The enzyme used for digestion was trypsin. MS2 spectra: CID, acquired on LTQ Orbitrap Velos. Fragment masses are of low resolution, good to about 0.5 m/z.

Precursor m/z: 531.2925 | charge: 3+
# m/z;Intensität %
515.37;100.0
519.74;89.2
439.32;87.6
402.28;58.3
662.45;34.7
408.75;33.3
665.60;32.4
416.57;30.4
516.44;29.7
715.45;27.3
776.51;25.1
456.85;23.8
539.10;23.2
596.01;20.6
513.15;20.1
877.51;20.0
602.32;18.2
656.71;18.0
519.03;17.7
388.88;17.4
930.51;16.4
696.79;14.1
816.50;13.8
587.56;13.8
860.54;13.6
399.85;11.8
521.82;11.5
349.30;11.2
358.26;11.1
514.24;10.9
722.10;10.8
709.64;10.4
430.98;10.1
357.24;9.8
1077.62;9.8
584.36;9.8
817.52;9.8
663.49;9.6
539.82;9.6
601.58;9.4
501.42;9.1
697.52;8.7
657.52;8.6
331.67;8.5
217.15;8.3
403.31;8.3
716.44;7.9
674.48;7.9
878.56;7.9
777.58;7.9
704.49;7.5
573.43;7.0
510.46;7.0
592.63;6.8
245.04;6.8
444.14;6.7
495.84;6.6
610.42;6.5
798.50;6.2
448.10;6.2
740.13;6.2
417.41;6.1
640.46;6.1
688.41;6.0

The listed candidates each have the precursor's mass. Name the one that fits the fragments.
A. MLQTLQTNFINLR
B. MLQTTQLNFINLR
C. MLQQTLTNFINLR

Which one? C, MLQQTLTNFINLR. How many b and y ions match? 16 for A, 12 for B and 18 for C.

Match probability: 0.99
What each peak is: y4 at 515.37, y7^2+ at 439.32, y3 at 402.28, y5 at 662.45, b7^2+ at 408.75, y11-H2O^2+ at 665.60, y4 M+1 at 516.44, b6 at 715.45, y6 at 776.51, b8-H2O^2+ at 456.85, b10^2+ at 596.01, y7 at 877.51, b5 at 602.32, y6^2+ at 388.88, b8 at 930.51, b7 at 816.50, y7-NH3 at 860.54, b7-H2O^2+ at 399.85, b6-H2O^2+ at 349.30, b6^2+ at 358.26, y12-H2O^2+ at 722.10, b12^2+ at 709.64, b9 at 1077.62, b5-H2O at 584.36, y5 M+1 at 663.49, y10-H2O^2+ at 601.58, b4 at 501.42, a2 at 217.15, y3 M+1 at 403.31, b6 M+1 at 716.44, y11^2+ at 674.48, y7 M+1 at 878.56, y6 M+1 at 777.58, b2 at 245.04, y8^2+ at 495.84, y10^2+ at 610.42, b7-H2O at 798.50